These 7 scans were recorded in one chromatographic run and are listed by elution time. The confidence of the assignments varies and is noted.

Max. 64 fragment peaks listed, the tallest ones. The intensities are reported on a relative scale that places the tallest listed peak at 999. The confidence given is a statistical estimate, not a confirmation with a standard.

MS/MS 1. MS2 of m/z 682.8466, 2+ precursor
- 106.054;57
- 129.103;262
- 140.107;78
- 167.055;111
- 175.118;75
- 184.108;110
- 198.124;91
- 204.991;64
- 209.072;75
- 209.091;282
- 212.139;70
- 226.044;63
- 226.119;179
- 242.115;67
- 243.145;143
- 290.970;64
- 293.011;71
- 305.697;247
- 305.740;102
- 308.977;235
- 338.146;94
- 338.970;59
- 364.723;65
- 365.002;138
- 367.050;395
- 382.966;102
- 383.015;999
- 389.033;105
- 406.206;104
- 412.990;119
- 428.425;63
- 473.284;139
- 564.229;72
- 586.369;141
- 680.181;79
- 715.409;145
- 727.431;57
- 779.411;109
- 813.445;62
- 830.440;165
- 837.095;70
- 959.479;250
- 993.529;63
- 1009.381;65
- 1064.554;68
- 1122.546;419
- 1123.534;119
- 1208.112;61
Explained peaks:
y1+ +R 175.118
y3+ +NK(+56.03) 473.284
y4+ +I 586.369
y5+ +E 715.409
y6+ +D 830.440
y7+ +E 959.479
y8+ +Y 1122.546
b2+ +NK 243.145
b3+ +Y 406.206
b2-NH3+ 226.119
ID: NKYEDEINK(+56.03)R
Conf.: 0.90
PTMs: propionylation on K9 | Elemental formula: C58H93N17O21 | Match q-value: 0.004 | Residues the ladder does not order: N1-K2, N8-K9

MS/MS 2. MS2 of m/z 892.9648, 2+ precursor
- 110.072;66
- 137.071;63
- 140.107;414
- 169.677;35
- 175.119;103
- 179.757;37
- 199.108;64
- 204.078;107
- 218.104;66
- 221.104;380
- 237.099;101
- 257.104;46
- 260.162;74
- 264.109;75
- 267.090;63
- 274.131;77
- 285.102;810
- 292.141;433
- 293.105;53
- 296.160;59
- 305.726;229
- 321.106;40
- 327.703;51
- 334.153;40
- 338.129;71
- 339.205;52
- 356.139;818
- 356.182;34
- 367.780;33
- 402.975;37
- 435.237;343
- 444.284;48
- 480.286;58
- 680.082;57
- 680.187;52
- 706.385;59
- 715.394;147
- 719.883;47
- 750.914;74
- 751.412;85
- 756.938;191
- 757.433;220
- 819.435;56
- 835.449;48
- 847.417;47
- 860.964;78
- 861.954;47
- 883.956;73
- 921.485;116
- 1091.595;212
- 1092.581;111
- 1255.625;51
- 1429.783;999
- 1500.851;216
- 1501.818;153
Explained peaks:
y1+ +R 175.119
y3+ +PY 435.237
y6+ +SAL 706.385
y8+ +SQ 921.485
y10+ +GL 1091.595
y13+ +PGK(+56.03) 1429.783
y13++ 715.394
y14++ +A 750.914
b2+ +M(+15.99)H 285.102
b3+ +A 356.139
b2-CH4SO+ 221.104
b2-H2O+ 267.090
b3-CH4SO+ 292.141
b3-H2O+ 338.129
b8-NH3+ 847.417
a2+ 257.104
precursor-CH4SO++ 860.964
precursor-H2O++ 883.956
int(PGK(+56.03)) 339.205
imm H 110.072
y14++ M+1 751.412
ID: M(+15.99)HAPGK(+56.03)GLSQSALPYR
Conf.: 0.80

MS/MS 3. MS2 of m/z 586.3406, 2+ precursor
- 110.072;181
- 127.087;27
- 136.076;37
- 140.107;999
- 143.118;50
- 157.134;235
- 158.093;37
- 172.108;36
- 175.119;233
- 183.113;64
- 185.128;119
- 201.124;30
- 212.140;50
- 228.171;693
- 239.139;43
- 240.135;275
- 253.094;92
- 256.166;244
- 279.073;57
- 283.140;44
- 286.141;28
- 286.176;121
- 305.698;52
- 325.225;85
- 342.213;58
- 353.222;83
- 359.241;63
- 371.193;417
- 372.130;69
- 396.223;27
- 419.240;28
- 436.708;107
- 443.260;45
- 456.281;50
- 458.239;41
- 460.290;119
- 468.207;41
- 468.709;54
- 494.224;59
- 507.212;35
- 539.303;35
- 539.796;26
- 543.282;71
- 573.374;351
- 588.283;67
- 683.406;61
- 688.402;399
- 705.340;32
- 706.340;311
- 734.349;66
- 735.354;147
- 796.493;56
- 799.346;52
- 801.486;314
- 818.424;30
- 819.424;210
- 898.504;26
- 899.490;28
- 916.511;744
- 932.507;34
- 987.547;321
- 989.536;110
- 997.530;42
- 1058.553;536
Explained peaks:
y1+ +R 175.119
y2+ +K(+56.03) 359.241
y3+ +T 460.290
y4+ +L 573.374
y5+ +D 688.402
y6+ +I 801.486
y7+ +D 916.511
y8+ +A 987.547
b2+ +K(+56.03)A 256.166
b3+ +D 371.193
y1-NH3+ 158.093
y2-NH3+ 342.213
y3-NH3+ 443.260
y7-H2O+ 898.504
y7-NH3+ 899.490
b2-NH3+ 239.139
a1+ 157.134
a2+ 228.171
int(TK(+56.03)) 286.176
ID: K(+56.03)ADIDLTK(+56.03)R
Conf.: 0.80
Lower-ranked matches: (+56.03)-KADIDLTK(+56.03)R - 0.10

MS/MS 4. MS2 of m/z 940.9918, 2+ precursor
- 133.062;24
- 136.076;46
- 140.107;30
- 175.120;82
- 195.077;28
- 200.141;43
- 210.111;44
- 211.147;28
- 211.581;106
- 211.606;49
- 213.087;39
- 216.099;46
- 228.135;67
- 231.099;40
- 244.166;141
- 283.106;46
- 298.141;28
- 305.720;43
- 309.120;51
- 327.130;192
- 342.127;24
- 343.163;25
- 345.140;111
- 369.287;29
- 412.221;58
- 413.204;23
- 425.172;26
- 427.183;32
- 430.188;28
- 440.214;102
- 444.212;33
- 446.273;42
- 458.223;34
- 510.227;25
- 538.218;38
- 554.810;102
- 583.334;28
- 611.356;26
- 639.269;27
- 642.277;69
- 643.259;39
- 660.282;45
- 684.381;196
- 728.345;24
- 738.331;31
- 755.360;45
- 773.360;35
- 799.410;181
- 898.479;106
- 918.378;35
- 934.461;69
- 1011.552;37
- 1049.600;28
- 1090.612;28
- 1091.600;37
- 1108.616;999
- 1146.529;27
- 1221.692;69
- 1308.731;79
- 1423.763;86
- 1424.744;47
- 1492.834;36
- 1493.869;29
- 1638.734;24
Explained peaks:
y1+ +R 175.120
y3+ +SK(+56.03) 446.273
y4+ +H 583.334
y5+ +T 684.381
y6+ +D 799.410
y7+ +V 898.479
y8+ +L 1011.552
y9+ +P 1108.616
y9++ 554.810
y10+ +L 1221.692
y10++ 611.356
y11+ +S 1308.731
y12+ +D 1423.763
b2+ +ET 231.099
b3+ +N 345.140
b4+ +L 458.223
b6+ +DS 660.282
b7+ +L 773.360
y9-H2O+ 1090.612
y9-NH3+ 1091.600
b2-H2O+ 213.087
b3-H2O+ 327.130
b4-H2O+ 440.214
b6-H2O+ 642.277
b6-NH3+ 643.259
b7-H2O+ 755.360
int(NL-CO) 200.141
int(TN) 216.099
int(NL) 228.135
int(NLD) 343.163
int(DSLP) 413.204
int(TNLD) 444.212
ID: ETNLDSLPLVDTHSK(+56.03)R
Conf.: 0.90
PTMs: propionylation on K15 | Elemental formula: C80H133N23O29 | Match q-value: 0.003 | Residues the ladder does not order: E1-T2, S14-K15

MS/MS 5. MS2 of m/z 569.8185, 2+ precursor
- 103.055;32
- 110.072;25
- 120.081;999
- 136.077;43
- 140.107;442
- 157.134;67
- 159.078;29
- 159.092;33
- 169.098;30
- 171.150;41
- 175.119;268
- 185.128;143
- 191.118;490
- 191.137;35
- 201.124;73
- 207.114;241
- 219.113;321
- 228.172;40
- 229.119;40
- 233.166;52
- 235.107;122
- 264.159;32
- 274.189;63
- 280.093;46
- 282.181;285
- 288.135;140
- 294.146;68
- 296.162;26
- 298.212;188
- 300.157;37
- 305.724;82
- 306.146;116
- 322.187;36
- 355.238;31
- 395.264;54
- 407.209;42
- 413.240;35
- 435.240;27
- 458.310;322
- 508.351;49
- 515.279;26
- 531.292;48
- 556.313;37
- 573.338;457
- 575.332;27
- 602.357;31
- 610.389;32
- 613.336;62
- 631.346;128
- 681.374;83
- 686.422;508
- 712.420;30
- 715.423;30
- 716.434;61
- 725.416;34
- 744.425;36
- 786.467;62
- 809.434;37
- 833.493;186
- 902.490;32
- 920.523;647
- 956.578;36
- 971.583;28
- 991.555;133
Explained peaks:
y1+ +R 175.119
y2+ +V 274.189
y3+ +K(+56.03) 458.310
y4+ +D 573.338
y5+ +I 686.422
y6+ +F 833.493
y7+ +S 920.523
y8+ +A 991.555
b2+ +FA 219.113
b3+ +S 306.146
y4-NH3+ 556.313
b3-H2O+ 288.135
a2+ 191.118
int(AS) 159.078
int(ID-CO) 201.124
int(SF-CO) 207.114
int(ID) 229.119
int(SF) 235.107
int(DK(+56.03)) 300.157
int(IDK(+56.03)) 413.240
imm F 120.081
ID: FASFIDK(+56.03)VR
Conf.: 0.90
PTMs: propionylation on K7 | Elemental formula: C54H83N13O14 | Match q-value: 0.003 | Residues the ladder does not order: none

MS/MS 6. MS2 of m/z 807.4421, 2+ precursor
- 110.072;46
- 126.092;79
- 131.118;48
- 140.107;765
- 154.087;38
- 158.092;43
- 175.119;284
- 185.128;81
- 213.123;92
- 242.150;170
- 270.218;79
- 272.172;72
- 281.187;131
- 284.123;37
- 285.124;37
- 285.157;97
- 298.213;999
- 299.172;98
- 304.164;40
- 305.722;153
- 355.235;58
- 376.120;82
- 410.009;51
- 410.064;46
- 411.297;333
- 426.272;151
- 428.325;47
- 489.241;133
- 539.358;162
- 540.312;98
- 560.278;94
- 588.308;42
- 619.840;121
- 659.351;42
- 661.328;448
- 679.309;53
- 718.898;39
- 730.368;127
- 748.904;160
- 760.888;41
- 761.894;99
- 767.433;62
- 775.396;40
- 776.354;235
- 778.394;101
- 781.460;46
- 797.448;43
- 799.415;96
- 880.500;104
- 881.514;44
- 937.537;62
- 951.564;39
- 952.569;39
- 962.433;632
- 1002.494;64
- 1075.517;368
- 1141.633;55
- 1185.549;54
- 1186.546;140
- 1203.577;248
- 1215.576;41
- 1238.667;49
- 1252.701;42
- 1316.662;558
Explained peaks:
y1+ +R 175.119
y2+ +E 304.164
y4+ +GQ 489.241
y5+ +A 560.278
y6+ +T 661.328
y7+ +D 776.354
y8+ +W 962.433
y9+ +I 1075.517
y10+ +Q 1203.577
y11+ +L 1316.662
b2+ +IK(+56.03) 298.213
b3+ +L 411.297
b4+ +Q 539.358
y1-NH3+ 158.092
y10-NH3+ 1186.546
b2-NH3+ 281.187
a2+ 270.218
int(LQ) 242.150
int(LQI) 355.235
int(K(+56.03)LQ) 426.272
ID: IK(+56.03)LQIWDTAGQER
Conf.: 0.30
Lower-ranked matches: IK(+56.03)IQLWDTAGQER - 0.30; IK(+56.03)LQLWDTAGQER - 0.30

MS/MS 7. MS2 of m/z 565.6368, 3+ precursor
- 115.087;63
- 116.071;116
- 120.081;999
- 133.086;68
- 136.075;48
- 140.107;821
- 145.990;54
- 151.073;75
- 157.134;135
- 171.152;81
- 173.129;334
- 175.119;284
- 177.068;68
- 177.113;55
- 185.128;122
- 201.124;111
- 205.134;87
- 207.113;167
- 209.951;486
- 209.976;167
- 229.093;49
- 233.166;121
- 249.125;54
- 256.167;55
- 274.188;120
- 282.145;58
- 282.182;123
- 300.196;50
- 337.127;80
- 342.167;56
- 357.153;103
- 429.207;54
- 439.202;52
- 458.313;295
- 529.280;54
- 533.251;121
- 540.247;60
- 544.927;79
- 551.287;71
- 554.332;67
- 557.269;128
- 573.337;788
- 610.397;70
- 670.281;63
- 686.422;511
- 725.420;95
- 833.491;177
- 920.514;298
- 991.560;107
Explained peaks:
y1+ +R 175.119
y2+ +V 274.188
y3+ +K(+56.03) 458.313
y4+ +D 573.337
y5+ +I 686.422
y6+ +F 833.491
y7+ +S 920.514
y8+ +A 991.560
b2+ +SL 201.124
b4+ +NN 429.207
b5+ +Q 557.269
b5-NH3+ 540.247
a2+ 173.129
int(NN) 229.093
int(NNQ) 357.153
imm F 120.081
ID: SLNNQFASFIDK(+56.03)VR
Conf.: 0.90
PTMs: propionylation on K12 | Elemental formula: C76H119N21O23 | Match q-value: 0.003 | Residues the ladder does not order: S1-L2

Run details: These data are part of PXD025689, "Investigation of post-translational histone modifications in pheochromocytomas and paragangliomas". Taxonomy: Homo sapiens. Experimental condition: extract: histone enrichment, propionylation and phenyl isocyanate derivatisation. Peptides were generated by digestion with trypsin. The peptides were measured on Q Exactive HF.